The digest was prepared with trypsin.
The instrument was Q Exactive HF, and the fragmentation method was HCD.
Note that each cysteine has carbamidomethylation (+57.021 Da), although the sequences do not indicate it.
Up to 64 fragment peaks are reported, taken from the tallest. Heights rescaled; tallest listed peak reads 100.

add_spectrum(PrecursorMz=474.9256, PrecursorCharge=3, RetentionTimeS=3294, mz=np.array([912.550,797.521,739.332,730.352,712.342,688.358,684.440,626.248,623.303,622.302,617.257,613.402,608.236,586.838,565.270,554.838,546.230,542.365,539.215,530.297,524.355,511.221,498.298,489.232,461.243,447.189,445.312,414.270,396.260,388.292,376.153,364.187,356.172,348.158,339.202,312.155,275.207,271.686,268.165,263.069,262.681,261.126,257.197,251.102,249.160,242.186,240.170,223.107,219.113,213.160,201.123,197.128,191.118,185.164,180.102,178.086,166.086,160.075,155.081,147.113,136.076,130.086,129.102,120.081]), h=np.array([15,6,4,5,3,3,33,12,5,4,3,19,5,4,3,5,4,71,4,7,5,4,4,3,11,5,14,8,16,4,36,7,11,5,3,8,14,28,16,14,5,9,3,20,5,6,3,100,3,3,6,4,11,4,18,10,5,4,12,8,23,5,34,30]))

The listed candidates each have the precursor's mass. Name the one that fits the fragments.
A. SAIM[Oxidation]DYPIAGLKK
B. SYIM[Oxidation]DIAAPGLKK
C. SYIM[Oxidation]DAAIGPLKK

B (SYIM[Oxidation]DIAAPGLKK). Matched b and y ions by option: 4 for A, 17 for B and 13 for C.

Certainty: 99%
What each peak is:
223.107 → a2
542.365 → y5
376.153 → int IM[Oxidation]D
129.102 → y1-H2O
684.440 → y7
271.686 → y5 2+
136.076 → Imm-Y
251.102 → b2
613.402 → y6
268.165 → int PGL
396.260 → int PGLK
912.550 → y9
263.069 → int M[Oxidation]D
445.312 → y4
275.207 → y2
626.248 → b5
155.081 → int PG
261.126 → int IM[Oxidation]
147.113 → y1
530.297 → y10 2+
364.187 → b3
797.521 → y8
242.186 → int LK
447.189 → int M[Oxidation]DIA
130.086 → y1-NH3
554.838 → y11-CH4SO 2+
608.236 → b5-H2O
511.221 → b4
739.332 → b6
498.298 → y10-CH4SO 2+
586.838 → y11 2+
388.292 → y3
539.215 → int YIM[Oxidation]D
257.197 → y2-H2O
339.202 → int APGL